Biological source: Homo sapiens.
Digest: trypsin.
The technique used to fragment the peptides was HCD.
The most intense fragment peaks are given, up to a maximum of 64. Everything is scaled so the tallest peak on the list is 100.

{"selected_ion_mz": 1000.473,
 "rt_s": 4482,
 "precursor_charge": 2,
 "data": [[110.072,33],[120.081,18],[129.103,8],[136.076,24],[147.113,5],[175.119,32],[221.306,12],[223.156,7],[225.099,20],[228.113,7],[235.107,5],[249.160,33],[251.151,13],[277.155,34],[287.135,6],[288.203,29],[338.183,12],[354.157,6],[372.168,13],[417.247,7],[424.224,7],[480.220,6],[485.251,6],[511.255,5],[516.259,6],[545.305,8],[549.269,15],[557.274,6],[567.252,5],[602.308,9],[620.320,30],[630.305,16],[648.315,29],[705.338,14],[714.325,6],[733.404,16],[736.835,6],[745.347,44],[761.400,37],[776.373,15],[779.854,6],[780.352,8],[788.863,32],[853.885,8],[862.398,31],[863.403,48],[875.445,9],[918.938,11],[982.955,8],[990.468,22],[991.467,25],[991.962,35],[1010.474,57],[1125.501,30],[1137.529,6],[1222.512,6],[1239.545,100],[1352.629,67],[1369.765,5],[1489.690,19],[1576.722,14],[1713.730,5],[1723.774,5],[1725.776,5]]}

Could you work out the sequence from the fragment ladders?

Taking the precursor at m/z 1000.473 with its charge of 2+, we get a neutral mass of 1998.931 Da.

For the y series, read from the C-terminus and start from water plus a proton (19.018):
y1 175.119: +156.101 = R
y2 288.203: +113.084 = L/I
y3 417.247: +129.044 = E
y4 545.305: +128.058 = Q
y5 705.338: +160.033 = C(+57.02)
y6 776.373: +71.035 = A
y7 863.403: +87.030 = S
y8 1010.474: +147.071 = F
y9 1125.501: +115.027 = D
y10 1239.545: +114.044 = N
y11 1352.629: +113.084 = L/I
y12 1489.690: +137.061 = H
y13 1576.722: +87.032 = S
y14 1723.774: +147.052 = F
Difference between MH+ and the last y ion: 276.16 = a gap that may be L/I + Y (this step gives no order)

b series | from N-terminus | start H+ (1.007):
b2 277.155: +276.148 = a gap that may be L/I + Y (this step gives no order)
b3 424.224: +147.069 = F
b4 511.255: +87.031 = S
b5 648.315: +137.060 = H
b6 761.400: +113.085 = L/I
b7 875.445: +114.045 = N
b8 990.468: +115.023 = D
b9 1137.529: +147.061 = F

These steps get as far as <276.148>FSHLNDFSAC(+57.02)QELR, leaving the gaps open. Mass does not tell L from I, so L stands for either.

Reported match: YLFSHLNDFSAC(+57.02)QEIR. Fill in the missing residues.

276.148 = YL (calculated 276.147)
Peptide mass: 1998.926 Da (calculated).

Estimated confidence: high
Identified fragments: Imm-H 110.07, Imm-F 120.08, Imm-Y 136.08, y1 175.12, int. HL-CO 223.16, int. SH 225.10, int. FS 235.11, a2 249.16, int. HL 251.15, b2 277.16, y2 288.20, int. SHL 338.18, int. FSH-H2O 354.16, int. FSH 372.17, y3 417.25, b3 424.22, int. HLND 480.22, int. LFSH 485.25, b4 511.26, y4 545.31, a5 620.32, b5-H2O 630.31, b5 648.32, y5 705.34, a6 733.40, y12-NH3²⁺ 736.84, y12²⁺ 745.35, b6 761.40, y6 776.37, y13-H2O²⁺ 779.85, y13-NH3²⁺ 780.35, y13²⁺ 788.86, y14-NH3²⁺ 853.89, y14²⁺ 862.40, y7 863.40, b7 875.45, y15²⁺ 918.94, b8 990.47, parent-H2O²⁺ 991.47, parent-NH3²⁺ 991.96, y8 1010.47, y9 1125.50, b9 1137.53, y10-NH3 1222.51, y10 1239.55, y11 1352.63, y12 1489.69, y13 1576.72, y14 1723.77